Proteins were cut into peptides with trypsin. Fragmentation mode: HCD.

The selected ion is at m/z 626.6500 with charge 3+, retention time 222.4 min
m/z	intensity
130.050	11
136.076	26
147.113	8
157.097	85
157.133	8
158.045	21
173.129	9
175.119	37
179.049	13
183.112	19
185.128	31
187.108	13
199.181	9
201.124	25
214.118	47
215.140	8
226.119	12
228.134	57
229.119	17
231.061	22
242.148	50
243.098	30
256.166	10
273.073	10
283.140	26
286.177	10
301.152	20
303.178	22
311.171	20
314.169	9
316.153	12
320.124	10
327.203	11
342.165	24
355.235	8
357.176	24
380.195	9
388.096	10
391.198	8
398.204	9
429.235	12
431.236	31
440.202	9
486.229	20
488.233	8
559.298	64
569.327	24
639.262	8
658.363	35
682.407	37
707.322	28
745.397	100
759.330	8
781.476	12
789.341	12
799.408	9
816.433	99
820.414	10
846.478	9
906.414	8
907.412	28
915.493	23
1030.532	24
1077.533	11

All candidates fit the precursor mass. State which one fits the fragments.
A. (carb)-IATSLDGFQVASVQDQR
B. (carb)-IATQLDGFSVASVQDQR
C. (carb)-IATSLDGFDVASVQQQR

The answer is (carb)-IATSLDGFDVASVQQQR, option C. Number of matched b and y ions: 5 for A, 4 for B and 11 for C.

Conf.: 0.99
Assignments: y1 175.119 | y2 303.178 | y3 431.236 | y4 559.298 | y5 658.363 | y6 745.397 | y7 816.433 | y8 915.493 | y9 1030.532 | b1 157.097 | b2 228.134 | y7-17 799.408 | b3-18 311.171 | b4-18 398.204 | internal SL-28 173.129 | internal SL-18 183.112 | internal SV 187.108 | internal SL 201.124 | internal LD 229.119 | internal SLD 316.153 | internal DGF 320.124